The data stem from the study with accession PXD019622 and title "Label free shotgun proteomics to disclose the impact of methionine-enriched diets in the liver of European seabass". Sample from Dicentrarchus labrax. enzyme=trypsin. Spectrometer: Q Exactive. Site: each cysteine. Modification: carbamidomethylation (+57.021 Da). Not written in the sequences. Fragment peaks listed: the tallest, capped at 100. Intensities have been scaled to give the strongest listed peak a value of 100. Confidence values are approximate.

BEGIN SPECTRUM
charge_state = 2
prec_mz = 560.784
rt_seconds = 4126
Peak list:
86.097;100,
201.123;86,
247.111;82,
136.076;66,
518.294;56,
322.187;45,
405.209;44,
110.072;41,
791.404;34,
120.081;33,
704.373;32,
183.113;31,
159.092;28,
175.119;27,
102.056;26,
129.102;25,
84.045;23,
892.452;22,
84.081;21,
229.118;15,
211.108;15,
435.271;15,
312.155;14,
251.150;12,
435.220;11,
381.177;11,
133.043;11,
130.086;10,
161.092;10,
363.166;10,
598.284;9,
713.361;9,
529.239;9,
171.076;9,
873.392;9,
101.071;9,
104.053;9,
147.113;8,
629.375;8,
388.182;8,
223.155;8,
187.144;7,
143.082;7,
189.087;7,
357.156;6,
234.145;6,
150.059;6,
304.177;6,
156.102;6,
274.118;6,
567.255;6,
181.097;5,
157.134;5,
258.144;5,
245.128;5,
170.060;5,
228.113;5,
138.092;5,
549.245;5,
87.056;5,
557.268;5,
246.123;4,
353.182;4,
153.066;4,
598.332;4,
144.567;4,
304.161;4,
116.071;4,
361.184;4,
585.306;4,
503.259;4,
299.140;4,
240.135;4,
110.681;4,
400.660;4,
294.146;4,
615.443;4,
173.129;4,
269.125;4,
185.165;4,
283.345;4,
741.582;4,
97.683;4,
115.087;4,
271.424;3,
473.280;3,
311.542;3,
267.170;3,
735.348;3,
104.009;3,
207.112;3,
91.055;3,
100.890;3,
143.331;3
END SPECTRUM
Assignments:
m/z 86.097: imm L/I
m/z 201.123: a2
m/z 518.294: y4
m/z 405.209: y3
m/z 791.404: y6
m/z 704.373: y5
m/z 159.092: imm W
m/z 175.119: y1
m/z 102.056: a1
m/z 84.045: imm E-H2O
m/z 892.452: y7
m/z 229.118: b2
m/z 211.108: b2-H2O
m/z 312.155: b3-H2O
m/z 388.182: y3-NH3
m/z 304.161: y2
Best hit: EVTSWITER
Probability correct: 99%
Modified residues: none | Formula: C49H77N13O17 | Protein: Monoglyceride lipase (mgll, A0A8P4K2Q7) | Position in protein: 286-294 | Species: Dicentrarchus labrax | Neutral mass: 1119.553 Da